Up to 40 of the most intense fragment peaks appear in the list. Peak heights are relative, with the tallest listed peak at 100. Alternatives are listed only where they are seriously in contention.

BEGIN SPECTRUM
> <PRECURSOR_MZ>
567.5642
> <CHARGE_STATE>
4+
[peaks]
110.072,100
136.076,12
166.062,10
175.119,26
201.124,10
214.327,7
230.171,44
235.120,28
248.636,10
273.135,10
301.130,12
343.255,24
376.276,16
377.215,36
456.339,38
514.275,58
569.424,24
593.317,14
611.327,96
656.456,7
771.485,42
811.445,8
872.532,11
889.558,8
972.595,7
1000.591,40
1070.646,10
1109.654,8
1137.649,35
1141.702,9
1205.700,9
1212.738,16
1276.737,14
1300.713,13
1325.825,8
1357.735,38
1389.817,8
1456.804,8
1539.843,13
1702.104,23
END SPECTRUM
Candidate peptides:
* (tmt)-LLISDTQHYGVTVPHTTR, confident
Formula: C98[13C]4H164N27[15N]O30
Calculated mass: 2266.2273 Da
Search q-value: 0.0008
Peak annotations: immonium H 110.07, immonium Y 136.08, y1 175.12, internal IS 201.12, whole tag 230.17, internal PH 235.12, y4-H2O++ 248.64, internal HY-CO 273.14, internal HY 301.13, b1 343.26, y3 377.22, b2 456.34, y4 514.28, b3 569.42, y5-H2O 593.32, y5 611.33, b4 656.46, b5 771.49, y7 811.45, b6 872.53, a7 972.60, b7 1000.59, a8 1109.65, b8 1137.65, b9 1300.71, b10 1357.74, b11 1456.80, b12-H2O 1539.84

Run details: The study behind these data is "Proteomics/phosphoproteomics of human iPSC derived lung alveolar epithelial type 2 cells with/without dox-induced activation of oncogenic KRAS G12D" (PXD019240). Taxonomy: Homo sapiens. Conditions of this sample: strain: iPSC line with NKX2-1 GFP and SFTPC tdTomato reporters; material: iPSC-derived alveolar epithelial type 2 cells; genotype: doxycycline-inducible KRAS G12D in AAVS1; extract: whole proteome; tmt mix: doxycycline vs vehicle. Digestion: trypsin. These spectra were measured on Q Exactive HF-X. Fragment m/z values are singly charged equivalents where a charge could be assigned, and as recorded otherwise.